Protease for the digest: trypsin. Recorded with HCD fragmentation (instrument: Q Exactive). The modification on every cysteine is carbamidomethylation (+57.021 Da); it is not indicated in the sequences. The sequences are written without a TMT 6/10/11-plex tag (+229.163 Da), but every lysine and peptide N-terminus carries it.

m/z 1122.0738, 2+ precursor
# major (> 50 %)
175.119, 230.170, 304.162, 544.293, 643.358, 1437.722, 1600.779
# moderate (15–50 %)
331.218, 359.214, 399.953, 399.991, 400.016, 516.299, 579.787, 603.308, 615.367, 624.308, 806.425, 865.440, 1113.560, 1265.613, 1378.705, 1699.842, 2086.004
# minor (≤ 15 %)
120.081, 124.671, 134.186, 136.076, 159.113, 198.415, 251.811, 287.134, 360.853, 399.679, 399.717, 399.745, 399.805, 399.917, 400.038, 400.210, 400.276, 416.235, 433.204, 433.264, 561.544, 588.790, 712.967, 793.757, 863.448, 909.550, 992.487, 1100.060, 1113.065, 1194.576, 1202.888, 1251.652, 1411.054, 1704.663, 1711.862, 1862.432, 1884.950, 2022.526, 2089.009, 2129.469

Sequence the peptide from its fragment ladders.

The 2+ precursor at m/z 1122.0738 corresponds to a neutral mass of 2242.133 Da.

y-ion series, C-terminus onward, starting at 19.018 (water plus a proton):
y1 175.119: +156.101 = R
y2 304.162: +129.043 = E
y3 433.204: +129.042 = E
y5 603.308: +170.104 = a gap that may be A + V, or G + L/I (this step gives no order)
y7 865.440: +262.132 = a gap that may be V + Y (this step gives no order)
y(n) 1251.652: +386.212 = an open gap
y(n) 1437.722: +186.070 = a gap that may be W, or A + D, or E + G (this step gives no order)
y(n) 1600.779: +163.057 = Y
y(n) 1699.842: +99.063 = V
Last y -> MH+ (whole peptide): 543.30 = a gap that may be Q + W, after taking off the terminal +229.16 (this step gives no order)

Reading from the N-terminal end, the b series starts at a proton (1.007):
b1 359.214: +358.207 = E with the terminal +229.16
b2 416.235: +57.021 = G
b3 544.293: +128.058 = Q
b4 643.358: +99.065 = V
b5 806.425: +163.067 = Y
b6 863.448: +57.023 = G
b7 992.487: +129.039 = E
b9 1194.576: +202.089 = a gap that may be A + M, or T + T (this step gives no order)
b10 1265.613: +71.037 = A
b11 1378.705: +113.092 = L/I
b(n) 1711.862: +333.157 = a gap that may be F + W (this step gives no order)

The complement of y 603.308 lies 71.02 from b 1711.862: A
The complement of y 433.204 lies 99.08 from b 1711.862: V

Partial sequence: EGQVYGE{202.089}AL{262.132}AVEER. L stands for leucine or isoleucine, which have the same mass.

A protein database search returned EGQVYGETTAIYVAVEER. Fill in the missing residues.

The gap of 202.089 is TT, calculated 202.095.
The gap of 262.132 is YV, calculated 262.132.
Its calculated mass is 2242.132 Da, and the precursor gives 2242.133.

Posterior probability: 99%
Assignments: 136.076: immonium Y; 175.119: y1; 230.170: tag ion; 287.134: y2-NH3; 304.162: y2; 331.218: a1; 359.214: b1; 416.235: b2; 433.204: y3; 516.299: a3; 544.293: b3; 603.308: y5; 615.367: a4; 643.358: b4; 806.425: b5; 863.448: b6; 865.440: y7; 992.487: b7; 1113.065: precursor-H2O++; 1113.560: precursor-NH3++; 1194.576: b9; 1251.652: y11; 1265.613: b10; 1378.705: b11; 1437.722: y13; 1600.779: y14; 1699.842: y15; 1711.862: b14; 1884.950: y17